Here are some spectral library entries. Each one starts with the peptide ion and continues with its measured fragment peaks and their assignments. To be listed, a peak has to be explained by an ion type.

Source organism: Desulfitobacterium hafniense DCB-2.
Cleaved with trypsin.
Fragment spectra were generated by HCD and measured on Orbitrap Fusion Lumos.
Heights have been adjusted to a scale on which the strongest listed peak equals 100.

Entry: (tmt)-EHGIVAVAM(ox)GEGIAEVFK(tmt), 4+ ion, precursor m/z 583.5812
102.0558 10 imm(E)
120.0818 18 imm(F)
187.0730 9 GE internal
201.0886 19 AE internal
205.0661 13 M(ox)G internal
230.1719 20 cleaved tag
244.0947 12 GEG internal
248.6418 5 b2²⁺
277.1530 17 b3²⁺
333.6958 18 b4²⁺
359.2154 5 b1
376.2794 66 y1
383.2301 41 b5²⁺
391.1324 7 M(ox)GEG internal
418.7489 76 b6²⁺
468.2837 41 b7²⁺
496.2766 7 b2
503.8031 27 b8²⁺
523.3492 100 y2
553.2984 23 b3
577.3198 15 b9²⁺
622.4182 37 y3
638.3859 6 a4
666.3836 27 b4
698.8636 17 b12²⁺
733.4488 6 y4-H2O
751.4622 23 y4
765.4523 24 b5
822.4987 26 y5
836.4904 44 b6
935.5593 38 b7
1006.5951 22 b8
Certainty: very strong, 99%